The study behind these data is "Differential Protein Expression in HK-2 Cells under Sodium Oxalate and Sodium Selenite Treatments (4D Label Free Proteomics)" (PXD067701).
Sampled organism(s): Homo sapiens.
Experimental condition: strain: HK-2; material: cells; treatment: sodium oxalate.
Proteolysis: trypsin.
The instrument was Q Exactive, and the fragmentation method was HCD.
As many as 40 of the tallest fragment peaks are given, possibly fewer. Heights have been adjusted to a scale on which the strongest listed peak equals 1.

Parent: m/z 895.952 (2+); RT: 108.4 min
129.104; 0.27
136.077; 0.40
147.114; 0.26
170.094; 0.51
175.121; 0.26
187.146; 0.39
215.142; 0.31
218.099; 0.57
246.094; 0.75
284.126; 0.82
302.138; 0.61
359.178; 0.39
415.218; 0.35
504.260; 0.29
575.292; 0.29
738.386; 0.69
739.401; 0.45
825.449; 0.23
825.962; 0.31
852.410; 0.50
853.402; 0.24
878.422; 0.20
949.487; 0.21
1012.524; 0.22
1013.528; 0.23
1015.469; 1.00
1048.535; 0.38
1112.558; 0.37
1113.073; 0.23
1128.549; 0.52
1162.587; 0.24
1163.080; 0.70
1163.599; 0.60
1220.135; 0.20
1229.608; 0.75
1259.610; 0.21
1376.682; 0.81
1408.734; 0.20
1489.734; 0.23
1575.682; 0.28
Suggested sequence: DSVIFTLYNYASNQR (0.99)
Formula: C80H119N21O26; Explained intensity: 46%; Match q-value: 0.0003; Protein: Ras GTPase-activating-like protein IQGAP1 (IQGAP1, P46940); Position in protein: 1003-1017; Taxon: Homo sapiens; Neutral mass: 1789.889 Da; Specificity: one end was not made by the enzyme
Fragment ions: 136.077 imm. Y, 175.121 y1, 187.146 internal-TL-28, 215.142 internal-TL, 284.126 b3-18, 302.138 b3, 415.218 b4, 504.260 y4, 575.292 y5, 852.410 y7, 1015.469 y8, 1128.549 y9, 1229.608 y10, 1376.682 y11, 1489.734 y12